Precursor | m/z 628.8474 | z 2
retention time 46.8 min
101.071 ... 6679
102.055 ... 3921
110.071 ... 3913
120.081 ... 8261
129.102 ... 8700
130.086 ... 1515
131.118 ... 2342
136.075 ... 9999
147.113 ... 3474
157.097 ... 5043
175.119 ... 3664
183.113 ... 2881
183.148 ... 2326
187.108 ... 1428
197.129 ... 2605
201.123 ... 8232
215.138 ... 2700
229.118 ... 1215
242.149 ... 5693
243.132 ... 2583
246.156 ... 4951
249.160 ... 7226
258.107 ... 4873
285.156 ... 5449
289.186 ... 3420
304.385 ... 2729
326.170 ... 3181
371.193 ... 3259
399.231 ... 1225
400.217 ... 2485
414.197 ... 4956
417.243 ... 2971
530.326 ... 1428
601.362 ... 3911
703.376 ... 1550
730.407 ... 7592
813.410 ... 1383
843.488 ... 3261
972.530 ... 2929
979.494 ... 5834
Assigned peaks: [(147.113, "y1+"), (289.186, "y3+"), (417.243, "y4+"), (530.326, "y5+"), (601.362, "y6+"), (730.407, "y7+"), (843.488, "y8+"), (972.530, "y9+"), (157.097, "b1+"), (285.156, "b2+"), (414.197, "b3+"), (130.086, "y1-NH3+"), (201.123, "y2-NH3+"), (399.231, "y4-H2O+"), (400.217, "y4-NH3+"), (129.102, "a1+"), (215.138, "int. EI-CO"), (242.149, "int. IQ"), (243.132, "int. EI"), (258.107, "int. QE"), (371.193, "int. QEI"), (101.071, "immonium Q"), (102.055, "immonium E")]
Best match: [Carbamyl]-LQEIEAIQAAK
Match probability: 0.90
Other possibilities: none
Modifications: carbamylation on the N-terminus | Formula: C54H93N15O19 | Explained intensity: 60% | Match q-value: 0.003 | Protein match: Uncharacterized protein (PCOR1329_LOCUS69163, A0ABN9WNY3) | Protein positions: 336-346

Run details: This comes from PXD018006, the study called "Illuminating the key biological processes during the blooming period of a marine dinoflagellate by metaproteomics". In terms of species, the sample is from Prorocentrum donghaiense. Experimental condition: material: cells (field phytoplankton); setting: coastal sea, dinoflagellate bloom area; extract: tryptic peptides, high-pH reversed-phase fraction. Proteins were cut into peptides with trypsin. MS2 spectra: HCD, acquired on Q Exactive HF.